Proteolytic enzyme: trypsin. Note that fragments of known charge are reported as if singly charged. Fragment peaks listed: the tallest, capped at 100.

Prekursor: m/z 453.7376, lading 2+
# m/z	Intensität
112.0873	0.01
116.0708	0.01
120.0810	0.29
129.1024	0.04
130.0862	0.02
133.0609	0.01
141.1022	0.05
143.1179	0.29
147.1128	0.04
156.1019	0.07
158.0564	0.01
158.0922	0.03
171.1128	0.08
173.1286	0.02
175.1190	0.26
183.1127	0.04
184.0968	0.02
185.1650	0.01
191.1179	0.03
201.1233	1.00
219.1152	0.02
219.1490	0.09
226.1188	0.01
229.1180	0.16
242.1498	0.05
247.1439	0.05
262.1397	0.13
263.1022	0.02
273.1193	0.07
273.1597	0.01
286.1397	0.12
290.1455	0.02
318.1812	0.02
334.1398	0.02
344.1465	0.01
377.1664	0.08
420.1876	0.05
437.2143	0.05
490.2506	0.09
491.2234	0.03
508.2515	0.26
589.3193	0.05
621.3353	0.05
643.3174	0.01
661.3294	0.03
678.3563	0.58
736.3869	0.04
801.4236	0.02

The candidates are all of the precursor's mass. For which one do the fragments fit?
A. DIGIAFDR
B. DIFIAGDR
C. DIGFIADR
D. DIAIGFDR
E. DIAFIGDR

(A)

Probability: 0.99
Labelled peaks: 175.1190 y1, 290.1455 y2, 437.2143 y3, 508.2515 y4, 621.3353 y5, 678.3563 y6, 229.1180 b2, 286.1397 b3, 158.0922 y1-NH3, 273.1193 y2-NH3, 420.1876 y3-NH3, 491.2234 y4-NH3, 661.3294 y6-NH3, 201.1233 a2, 143.1179 int. IG-CO, 171.1128 int. IG, 242.1498 int. GIA, 263.1022 int. FD, 334.1398 int. AFD, 112.0873 imm. R-NH3, 120.0810 imm. F